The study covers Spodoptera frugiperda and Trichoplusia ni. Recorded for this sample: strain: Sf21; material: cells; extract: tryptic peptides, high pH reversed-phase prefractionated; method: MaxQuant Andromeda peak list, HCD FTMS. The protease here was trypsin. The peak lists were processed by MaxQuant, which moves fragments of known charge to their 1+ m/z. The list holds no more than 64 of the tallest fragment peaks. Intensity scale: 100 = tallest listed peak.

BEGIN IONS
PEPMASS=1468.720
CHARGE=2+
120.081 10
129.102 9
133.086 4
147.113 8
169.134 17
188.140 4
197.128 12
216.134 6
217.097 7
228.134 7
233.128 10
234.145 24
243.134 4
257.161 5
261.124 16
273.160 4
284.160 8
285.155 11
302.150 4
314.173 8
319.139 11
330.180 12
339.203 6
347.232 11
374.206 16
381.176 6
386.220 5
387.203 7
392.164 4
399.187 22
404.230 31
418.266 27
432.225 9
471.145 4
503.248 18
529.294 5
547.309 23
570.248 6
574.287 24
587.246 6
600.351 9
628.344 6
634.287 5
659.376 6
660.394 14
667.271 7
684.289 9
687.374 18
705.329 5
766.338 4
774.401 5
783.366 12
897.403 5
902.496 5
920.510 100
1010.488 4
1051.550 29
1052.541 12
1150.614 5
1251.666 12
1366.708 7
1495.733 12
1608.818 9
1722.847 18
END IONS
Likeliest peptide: GGIGFPVSDGNNVNLEDTVMPYLEALSK (confidence 99%)
Monoisotopic mass: 2935.4273 Da | Intensity explained: 79% | Precursor neutral mass: 2935.425 Da | Residues the ladder does not order: G1-I3, P6-V7, S8-V13, E16-D17, P21-Y22
Identified fragments: 120.081 [Imm-F], 129.102 [y1-H2O], 147.113 [y1], 169.134 [internal PV-CO], 197.128 [internal PV], 216.134 [y2-H2O], 228.134 [b3], 233.128 [internal PY-CO], 234.145 [y2], 243.134 [internal LE], 257.161 [a4], 261.124 [internal PY], 284.160 [internal PVS], 285.155 [b4], 302.150 [internal GFP], 314.173 [internal LEA], 347.232 [y3], 374.206 [internal PYL], 392.164 [internal MPY], 399.187 [internal PVSD], 404.230 [a5], 418.266 [y4], 432.225 [b5], 503.248 [internal PYLE], 529.294 [y5-H2O], 547.309 [y5], 570.248 [internal PVSDGN], 574.287 [internal PYLEA], 600.351 [a7], 628.344 [b7], 660.394 [y6], 687.374 [internal PYLEAL], 902.496 [y8-H2O], 920.510 [y8], 1051.550 [y9], 1150.614 [y10], 1251.666 [y11], 1495.733 [y13], 1608.818 [y14], 1722.847 [y15]